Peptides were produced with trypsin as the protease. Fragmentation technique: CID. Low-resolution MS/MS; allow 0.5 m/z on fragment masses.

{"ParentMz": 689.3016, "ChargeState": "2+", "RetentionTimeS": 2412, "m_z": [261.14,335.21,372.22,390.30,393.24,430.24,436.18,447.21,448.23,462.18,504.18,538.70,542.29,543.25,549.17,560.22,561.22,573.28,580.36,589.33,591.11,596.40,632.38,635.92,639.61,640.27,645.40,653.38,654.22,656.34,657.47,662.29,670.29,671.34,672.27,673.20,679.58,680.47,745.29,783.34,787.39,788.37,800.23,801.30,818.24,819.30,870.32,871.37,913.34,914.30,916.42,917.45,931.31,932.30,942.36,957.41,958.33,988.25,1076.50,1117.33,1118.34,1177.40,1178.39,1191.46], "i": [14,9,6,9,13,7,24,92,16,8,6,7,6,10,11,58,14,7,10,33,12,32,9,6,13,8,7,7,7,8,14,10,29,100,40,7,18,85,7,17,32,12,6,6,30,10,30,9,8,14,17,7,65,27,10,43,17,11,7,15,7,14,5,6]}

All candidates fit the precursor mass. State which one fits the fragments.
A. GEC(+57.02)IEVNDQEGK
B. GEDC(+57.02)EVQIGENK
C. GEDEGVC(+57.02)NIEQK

Answer: B
b and y ions that find a matching peak: 4 for A, 16 for B and 4 for C.

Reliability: 99%
Peak annotations:
m/z 447.21: y4
m/z 680.47: prec-H2O^2
m/z 931.31: b8
m/z 560.22: y5
m/z 596.40: y10^2
m/z 787.39: y7
m/z 818.24: b7
m/z 670.29: y6-H2O
m/z 932.30: b8 iso1
m/z 916.42: y8
m/z 448.23: y4 iso1
m/z 1117.33: b10
m/z 561.22: y5 iso1
m/z 261.14: y2
m/z 914.30: b8-NH3
m/z 591.11: b5
m/z 788.37: y7 iso1
m/z 988.25: b9
m/z 543.25: y5-NH3
m/z 819.30: b7 iso1
m/z 390.30: y3
m/z 913.34: b8-H2O
m/z 462.18: b4
m/z 1076.50: y9
m/z 1118.34: b10 iso1
m/z 538.70: y9^2
m/z 917.45: y8 iso1
m/z 430.24: y4-NH3
m/z 372.22: y3-H2O
m/z 542.29: y5-H2O
m/z 800.23: b7-H2O
m/z 1191.46: y10